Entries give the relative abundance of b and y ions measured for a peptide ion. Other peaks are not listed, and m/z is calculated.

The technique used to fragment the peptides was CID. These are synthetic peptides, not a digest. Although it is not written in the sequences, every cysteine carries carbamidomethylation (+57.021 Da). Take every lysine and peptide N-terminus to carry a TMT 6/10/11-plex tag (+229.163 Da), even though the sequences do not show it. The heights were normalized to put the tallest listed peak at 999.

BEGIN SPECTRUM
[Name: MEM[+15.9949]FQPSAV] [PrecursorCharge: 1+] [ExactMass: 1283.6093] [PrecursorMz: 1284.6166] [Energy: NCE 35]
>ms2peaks
* (490.253 80) = b2
* (637.289 60) = b3
* (784.357 120) = b4
* (912.416 999) = b5
* (1009.468 20) = b6
* (1096.500 100) = b7
* (1167.538 300) = b8
END SPECTRUM

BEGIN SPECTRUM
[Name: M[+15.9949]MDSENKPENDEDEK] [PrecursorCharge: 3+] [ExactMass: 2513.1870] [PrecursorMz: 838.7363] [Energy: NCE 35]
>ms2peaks
* (505.318 500) = y2
* (623.273 500) = b3
* (655.828 250) = b7^2+
* (749.388 375) = y4
* (768.876 125) = b9^2+
* (883.411 250) = b11^2+
* (946.468 999) = y12^2+
* (947.932 125) = b12^2+
* (978.458 125) = y6
* (1005.445 500) = b13^2+
* (1069.502 250) = y14^2+
* (1204.553 375) = y8
END SPECTRUM

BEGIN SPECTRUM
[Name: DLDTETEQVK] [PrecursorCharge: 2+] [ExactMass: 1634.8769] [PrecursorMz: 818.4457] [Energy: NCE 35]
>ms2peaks
* (345.197 190) = b1
* (376.276 300) = y1
* (417.250 20) = y5^2+
* (458.281 400) = b2
* (475.344 120) = y2
* (532.295 30) = y7^2+
* (573.308 999) = b3
* (589.809 70) = y8^2+
* (603.403 230) = y3
* (646.351 40) = y9^2+
* (674.356 120) = b4
* (732.445 170) = y4
* (803.398 300) = b5
* (833.493 210) = y5
* (904.446 90) = b6
* (962.536 90) = y6
* (1033.489 220) = b7
* (1063.583 839) = y7
* (1161.547 280) = b8
* (1178.610 290) = y8
* (1260.616 230) = b9
* (1291.694 120) = y9
END SPECTRUM

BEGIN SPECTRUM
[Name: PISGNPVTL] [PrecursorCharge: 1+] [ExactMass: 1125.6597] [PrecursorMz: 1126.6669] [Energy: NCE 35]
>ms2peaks
* (429.271 10) = y4
* (440.307 180) = b2
* (527.339 140) = b3
* (584.361 80) = b4
* (687.367 10) = y7
* (698.403 999) = b5
* (795.456 130) = b6
* (894.525 559) = b7
* (995.572 899) = b8
END SPECTRUM

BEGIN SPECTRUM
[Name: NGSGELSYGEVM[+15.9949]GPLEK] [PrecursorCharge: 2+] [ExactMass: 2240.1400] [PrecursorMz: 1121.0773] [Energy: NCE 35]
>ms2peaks
* (344.213 42) = b1
* (376.276 479) = y1
* (401.235 42) = b2
* (488.267 104) = b3
* (505.318 250) = y2
* (545.288 125) = b4
* (618.402 42) = y3
* (674.331 853) = b5
* (684.358 21) = y10^2+
* (715.455 458) = y4
* (727.874 42) = y11^2+
* (772.477 999) = y5
* (787.415 728) = b6
* (848.937 42) = y13^2+
* (874.447 687) = b7
* (919.512 479) = y6
* (920.964 187) = y15^2+
* (949.474 42) = y16^2+
* (1018.580 500) = y7
* (1037.510 479) = b8
* (1094.532 333) = b9
* (1147.623 104) = y8
* (1204.645 458) = y9
* (1223.574 916) = b10
* (1322.643 770) = b11
* (1367.708 270) = y10
* (1454.740 375) = y11
* (1469.678 312) = b12
* (1526.699 146) = b13
* (1567.824 208) = y12
* (1696.866 42) = y13
* (1736.836 125) = b15
* (1753.888 62) = y14
* (1840.920 42) = y15
* (1865.879 250) = b16
* (1897.941 62) = y16
END SPECTRUM

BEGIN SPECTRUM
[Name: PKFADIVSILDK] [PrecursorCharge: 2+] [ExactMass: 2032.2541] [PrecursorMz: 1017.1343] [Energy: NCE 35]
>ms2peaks
* (376.276 979) = y1
* (491.303 200) = y2
* (508.831 10) = y7^2+
* (566.345 70) = y8^2+
* (601.863 20) = y9^2+
* (604.387 290) = y3
* (615.387 70) = b7^2+
* (658.903 130) = b8^2+
* (675.398 10) = y10^2+
* (684.481 280) = b2
* (715.445 40) = b9^2+
* (717.471 130) = y4
* (771.987 70) = b10^2+
* (804.503 420) = y5
* (829.500 280) = b11^2+
* (831.549 290) = b3
* (854.026 20) = y11^2+
* (902.586 400) = b4
* (903.571 300) = y6
* (1016.655 50) = y7
* (1017.613 440) = b5
* (1130.697 300) = b6
* (1131.682 260) = y8
* (1202.719 190) = y9
* (1229.766 380) = b7
* (1316.798 120) = b8
* (1349.788 190) = y10
* (1429.882 180) = b9
* (1542.966 190) = b10
* (1657.993 999) = b11
* (1707.046 20) = y11
END SPECTRUM

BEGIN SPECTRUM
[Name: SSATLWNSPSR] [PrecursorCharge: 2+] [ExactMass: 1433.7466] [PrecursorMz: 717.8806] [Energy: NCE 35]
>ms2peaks
* (262.151 20) = y2
* (317.202 220) = b1
* (359.204 190) = y3
* (404.234 200) = b2
* (430.225 50) = y7^2+
* (446.236 220) = y4
* (475.271 240) = b3
* (559.783 40) = y10^2+
* (560.279 240) = y5
* (576.319 539) = b4
* (689.403 999) = b5
* (746.358 519) = y6
* (859.442 310) = y7
* (875.482 529) = b6
* (960.490 370) = y8
* (989.525 559) = b7
* (1031.527 310) = y9
* (1076.557 629) = b8
* (1118.559 480) = y10
* (1173.610 10) = b9
* (1260.642 160) = b10
END SPECTRUM

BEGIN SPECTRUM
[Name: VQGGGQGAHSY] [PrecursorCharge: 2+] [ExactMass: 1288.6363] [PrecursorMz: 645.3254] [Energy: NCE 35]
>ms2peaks
* (269.113 30) = y2
* (329.239 40) = b1
* (360.159 10) = y7^2+
* (388.670 110) = y8^2+
* (406.172 150) = y3
* (417.180 30) = y9^2+
* (457.297 70) = b2
* (477.209 20) = y4
* (481.210 30) = y10^2+
* (511.272 969) = b9^2+
* (514.319 50) = b3
* (534.231 70) = y5
* (554.788 999) = b10^2+
* (571.340 60) = b4
* (628.362 200) = b5
* (662.289 10) = y6
* (719.311 10) = y7
* (756.420 110) = b6
* (776.332 20) = y8
* (813.442 110) = b7
* (833.354 40) = y9
* (884.479 679) = b8
* (961.412 20) = y10
* (1021.538 30) = b9
END SPECTRUM

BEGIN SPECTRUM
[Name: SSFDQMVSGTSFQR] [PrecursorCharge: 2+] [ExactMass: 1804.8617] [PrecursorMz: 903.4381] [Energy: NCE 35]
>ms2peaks
* (317.202 40) = b1
* (404.234 60) = b2
* (450.246 10) = y3
* (537.278 60) = y4
* (551.303 60) = b3
* (570.777 10) = y10^2+
* (638.326 30) = y5
* (666.330 999) = b4
* (695.347 100) = y6
* (701.825 30) = y12^2+
* (745.341 70) = y13^2+
* (782.379 270) = y7
* (794.388 180) = b5
* (881.448 470) = y8
* (925.429 210) = b6
* (1012.488 140) = y9
* (1024.497 260) = b7
* (1111.529 120) = b8
* (1140.547 749) = y10
* (1168.551 30) = b9
* (1255.574 120) = y11
* (1269.598 80) = b10
* (1356.630 40) = b11
* (1402.642 70) = y12
* (1489.674 80) = y13
* (1503.699 20) = b12
* (1631.757 100) = b13
END SPECTRUM